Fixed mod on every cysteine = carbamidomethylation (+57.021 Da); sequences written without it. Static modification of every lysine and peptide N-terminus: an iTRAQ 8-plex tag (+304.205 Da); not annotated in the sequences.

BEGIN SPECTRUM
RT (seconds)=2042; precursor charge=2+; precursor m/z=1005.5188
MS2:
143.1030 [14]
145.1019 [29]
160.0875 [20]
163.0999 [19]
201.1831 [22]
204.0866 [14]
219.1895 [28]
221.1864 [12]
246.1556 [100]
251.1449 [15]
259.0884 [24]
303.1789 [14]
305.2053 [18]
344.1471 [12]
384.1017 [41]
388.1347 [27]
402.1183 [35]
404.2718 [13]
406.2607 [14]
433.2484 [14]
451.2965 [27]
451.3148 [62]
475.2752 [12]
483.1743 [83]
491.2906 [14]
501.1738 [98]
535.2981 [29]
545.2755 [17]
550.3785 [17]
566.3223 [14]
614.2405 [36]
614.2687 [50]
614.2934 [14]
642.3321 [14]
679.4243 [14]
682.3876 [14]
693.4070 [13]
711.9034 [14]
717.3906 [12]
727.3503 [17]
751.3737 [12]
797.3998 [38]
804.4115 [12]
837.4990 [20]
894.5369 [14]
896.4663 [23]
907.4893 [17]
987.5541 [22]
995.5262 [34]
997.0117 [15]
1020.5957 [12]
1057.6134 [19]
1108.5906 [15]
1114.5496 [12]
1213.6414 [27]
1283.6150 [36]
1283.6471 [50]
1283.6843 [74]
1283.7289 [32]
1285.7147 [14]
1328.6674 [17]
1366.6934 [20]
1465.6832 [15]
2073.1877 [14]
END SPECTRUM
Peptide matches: {"TEFDVVIEEVPSN(+0.98)AR": "very likely"}
Molecular formula: C81[13C]7H140N21[15N]O31
Monoisotopic mass: 2009.0260 Da
Share of listed intensity explained: 21%
Bonds covered: 9 of 14
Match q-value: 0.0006
Measured neutral mass: 2009.023 Da
Order not fixed by the main ion series: I7-E9, P11-N13, A14-R15
What each peak is: y2 = 246.1556 | b4 = 797.3998 | b6 = 995.5262 | b2 = 535.2981 | y11 = 1213.6414 | b5 = 896.4663 | b9 = 1366.6934 | y12 = 1328.6674 | y5 = 545.2755 | prec-NH3++ = 997.0117 | b1 = 406.2607

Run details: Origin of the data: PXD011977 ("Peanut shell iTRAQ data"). The specimen is from Arachis hypogaea. Sample details: run type: fraction series; material: shell; extract: high-pH reversed-phase peptide fraction; itraq channels: mixed treatment conditions. The digesting enzyme was trypsin. Acquisition instrument: TripleTOF 5600.